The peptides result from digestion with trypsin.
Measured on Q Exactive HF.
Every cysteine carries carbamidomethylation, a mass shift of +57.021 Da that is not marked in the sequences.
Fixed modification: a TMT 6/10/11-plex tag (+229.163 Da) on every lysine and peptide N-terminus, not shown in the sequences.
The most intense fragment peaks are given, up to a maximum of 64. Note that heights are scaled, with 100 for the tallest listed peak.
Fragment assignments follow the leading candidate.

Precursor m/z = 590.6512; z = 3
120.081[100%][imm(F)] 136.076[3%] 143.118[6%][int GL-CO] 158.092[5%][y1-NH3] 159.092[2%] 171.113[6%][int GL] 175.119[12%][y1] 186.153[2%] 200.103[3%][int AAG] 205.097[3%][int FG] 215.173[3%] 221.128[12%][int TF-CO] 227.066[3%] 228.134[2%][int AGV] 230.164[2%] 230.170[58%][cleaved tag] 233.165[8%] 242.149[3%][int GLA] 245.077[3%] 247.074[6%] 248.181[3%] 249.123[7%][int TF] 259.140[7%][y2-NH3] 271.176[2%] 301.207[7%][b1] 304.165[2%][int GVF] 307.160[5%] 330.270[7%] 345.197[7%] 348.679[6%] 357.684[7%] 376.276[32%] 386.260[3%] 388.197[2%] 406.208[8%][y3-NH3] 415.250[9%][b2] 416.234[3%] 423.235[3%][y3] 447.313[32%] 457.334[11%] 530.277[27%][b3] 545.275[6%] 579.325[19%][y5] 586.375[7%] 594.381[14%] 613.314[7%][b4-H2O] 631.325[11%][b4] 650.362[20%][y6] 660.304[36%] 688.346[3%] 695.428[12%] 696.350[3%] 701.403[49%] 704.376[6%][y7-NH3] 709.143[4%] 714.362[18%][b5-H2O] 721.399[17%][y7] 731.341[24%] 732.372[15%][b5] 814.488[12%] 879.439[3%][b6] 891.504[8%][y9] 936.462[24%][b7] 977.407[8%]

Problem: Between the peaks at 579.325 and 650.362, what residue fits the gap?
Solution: The interval measures 71.037 and matches alanine (A), residue mass 71.037.

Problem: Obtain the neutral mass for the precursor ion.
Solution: 1768.932 Da; that is (m/z − 1.00728) times 3.

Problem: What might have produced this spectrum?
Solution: ANDTTFGLAAGVFTR (confidence 99%)